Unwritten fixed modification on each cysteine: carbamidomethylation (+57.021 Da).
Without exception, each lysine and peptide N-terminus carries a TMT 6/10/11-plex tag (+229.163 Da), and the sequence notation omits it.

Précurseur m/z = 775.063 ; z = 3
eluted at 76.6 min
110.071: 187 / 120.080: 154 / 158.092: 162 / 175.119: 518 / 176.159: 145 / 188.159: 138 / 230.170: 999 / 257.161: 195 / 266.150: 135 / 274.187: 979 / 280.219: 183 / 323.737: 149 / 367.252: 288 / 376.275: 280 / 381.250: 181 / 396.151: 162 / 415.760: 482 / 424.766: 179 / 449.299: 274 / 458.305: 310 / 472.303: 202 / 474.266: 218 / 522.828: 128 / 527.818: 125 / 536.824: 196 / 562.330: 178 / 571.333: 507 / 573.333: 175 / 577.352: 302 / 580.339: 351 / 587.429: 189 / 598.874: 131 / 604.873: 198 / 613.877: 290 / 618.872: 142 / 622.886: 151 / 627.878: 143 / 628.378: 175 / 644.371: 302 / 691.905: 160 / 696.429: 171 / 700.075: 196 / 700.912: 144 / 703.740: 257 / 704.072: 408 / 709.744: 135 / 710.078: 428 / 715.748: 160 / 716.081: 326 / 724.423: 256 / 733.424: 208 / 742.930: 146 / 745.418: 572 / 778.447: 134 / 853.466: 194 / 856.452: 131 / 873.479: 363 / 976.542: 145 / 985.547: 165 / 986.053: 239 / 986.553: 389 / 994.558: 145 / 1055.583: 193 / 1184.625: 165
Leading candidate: KSSS[+79.9663]LES[+79.9663]LQTAVAEVR - high; else KSS[+79.9663]SLES[+79.9663]LQTAVAEVR - very low
The site of the modification is ambiguous.
Mods: phosphorylation on S4 and phosphorylation on S7; Formula: C87[13C]8H167N23[15N]2O37P2; Bonds covered: 10 of 15; Neutral mass: 2322.167 Da; Stretches of unproven order: S4-S7, A13-E14
Matched peaks (first sequence):
y(1)-NH3: 158.092
y(1): 175.119
whole tag: 230.170
y(2)-NH3: 257.161
y(2): 274.187
b(3)(2+): 381.250
b(4)-H3PO4(2+): 415.760
b(5)-H3PO4(2+): 472.303
y(4): 474.266
b(6)-H3PO4(2+): 536.824
y(5): 573.333
b(1): 587.429
y(6): 644.371
y(7): 745.418
y(8)-NH3: 856.452
y(8): 873.479
y(9): 986.553
y(10)-H3PO4: 1055.583
y(11)-H3PO4: 1184.625

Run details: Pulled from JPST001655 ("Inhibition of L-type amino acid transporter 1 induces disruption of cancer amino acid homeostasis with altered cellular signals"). The sample derives from Homo sapiens. Recorded for this sample: material: biliary tract cancer cells; strain: KKU-100; time: 30 min; extract: Fe(III)-IMAC phosphopeptide enrichment. Proteolysis: trypsin. The instrument used was Q Exactive.